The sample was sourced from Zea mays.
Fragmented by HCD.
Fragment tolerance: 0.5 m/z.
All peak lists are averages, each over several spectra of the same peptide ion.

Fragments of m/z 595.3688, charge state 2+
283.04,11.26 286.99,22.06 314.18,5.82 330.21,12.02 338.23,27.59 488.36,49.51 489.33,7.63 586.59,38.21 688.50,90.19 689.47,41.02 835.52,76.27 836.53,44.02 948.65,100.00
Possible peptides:
1. QLLFSLLLSR, 0.90
PTMs: none
Cleavages seen: 4 of 9
Residues the ladder does not order: Q1-L2, S5-L6, L7-R10
Identified fragments:
y4: 488.36
y6 +SL: 688.50
y7 +F: 835.52
y8 +L: 948.65
b3-NH3: 338.23
p-H2O^2: 586.59
y4 isotope: 489.33
y6 isotope: 689.47
y7 isotope: 836.53